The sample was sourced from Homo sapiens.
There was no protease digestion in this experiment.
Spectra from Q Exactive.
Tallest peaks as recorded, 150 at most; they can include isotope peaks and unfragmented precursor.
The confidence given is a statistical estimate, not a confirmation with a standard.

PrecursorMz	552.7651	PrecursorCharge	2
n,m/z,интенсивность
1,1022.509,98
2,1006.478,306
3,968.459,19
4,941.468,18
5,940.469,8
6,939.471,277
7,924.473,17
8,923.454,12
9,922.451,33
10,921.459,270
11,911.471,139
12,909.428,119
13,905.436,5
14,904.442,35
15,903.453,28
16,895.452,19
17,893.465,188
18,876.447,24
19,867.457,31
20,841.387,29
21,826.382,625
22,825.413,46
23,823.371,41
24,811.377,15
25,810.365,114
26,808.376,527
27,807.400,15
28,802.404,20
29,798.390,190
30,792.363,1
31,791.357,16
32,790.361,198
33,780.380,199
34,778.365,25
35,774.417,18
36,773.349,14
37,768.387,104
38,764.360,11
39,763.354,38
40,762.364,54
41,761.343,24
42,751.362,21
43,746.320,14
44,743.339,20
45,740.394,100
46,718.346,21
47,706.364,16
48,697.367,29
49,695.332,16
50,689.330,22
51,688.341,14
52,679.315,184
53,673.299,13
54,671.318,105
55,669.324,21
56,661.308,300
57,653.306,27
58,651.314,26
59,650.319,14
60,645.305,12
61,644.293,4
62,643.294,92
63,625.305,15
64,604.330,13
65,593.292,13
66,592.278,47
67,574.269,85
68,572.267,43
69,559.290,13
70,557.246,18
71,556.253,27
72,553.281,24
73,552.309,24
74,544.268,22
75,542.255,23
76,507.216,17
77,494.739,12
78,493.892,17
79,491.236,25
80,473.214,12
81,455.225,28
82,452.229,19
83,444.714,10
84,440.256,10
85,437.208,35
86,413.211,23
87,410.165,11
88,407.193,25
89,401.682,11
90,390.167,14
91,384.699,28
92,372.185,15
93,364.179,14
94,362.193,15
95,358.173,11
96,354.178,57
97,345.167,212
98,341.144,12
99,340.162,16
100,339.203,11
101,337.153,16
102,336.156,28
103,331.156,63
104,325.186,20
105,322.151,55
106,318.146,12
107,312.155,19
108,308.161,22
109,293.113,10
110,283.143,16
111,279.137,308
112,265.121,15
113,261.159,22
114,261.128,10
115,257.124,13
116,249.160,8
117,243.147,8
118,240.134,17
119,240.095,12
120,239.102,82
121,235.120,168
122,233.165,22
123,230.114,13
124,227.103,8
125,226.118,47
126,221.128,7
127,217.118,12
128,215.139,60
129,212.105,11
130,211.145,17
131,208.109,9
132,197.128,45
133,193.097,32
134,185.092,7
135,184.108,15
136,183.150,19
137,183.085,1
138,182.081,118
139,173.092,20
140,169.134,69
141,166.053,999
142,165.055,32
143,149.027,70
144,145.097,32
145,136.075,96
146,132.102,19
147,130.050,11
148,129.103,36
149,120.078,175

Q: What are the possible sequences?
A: {"HPQQTSFIM(+15.99)": "99%"}

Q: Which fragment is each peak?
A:
- y1, 166.053
- internal-QT-H2O, 212.105
- y2-CH4SO, 215.139
- internal-PQ, 226.118
- internal-QT, 230.114
- internal-FI-CO, 233.165
- b2, 235.120
- internal-QQ, 257.124
- y2-H2O, 261.128
- internal-FI, 261.159
- y2, 279.137
- internal-TSF-H2O, 318.146
- b6-H2O 2+, 331.156
- internal-TSF, 336.156
- b6 2+, 340.162
- b3-H2O, 345.167
- internal-PQQ, 354.178
- internal-QQT, 358.173
- internal-PQQT, 455.225
- b4, 491.236
- internal-PQQTS, 542.255
- b5-H2O, 574.269
- b5, 592.278
- b6-H2O, 661.308
- b6, 679.315
- internal-PQQTSF, 689.330
- a7, 798.390
- b7-H2O, 808.376
- b7, 826.382
- y8-CH4SO, 903.453
- a8, 911.471
- b8-H2O, 921.459
- b8-NH3, 922.451
- b8-NH3 M+1, 923.454
- b8, 939.471
- b8 M+1, 940.469
Probable second peptide in the scan: VPVDKNDVGY, charge 2, m/z 553.28; its peaks: y1 182.081, b2 197.128, y2 239.102, y6 695.332, b7 768.387, y7 810.365, b8 867.457, y8 909.428, b9 924.473, y9 1006.478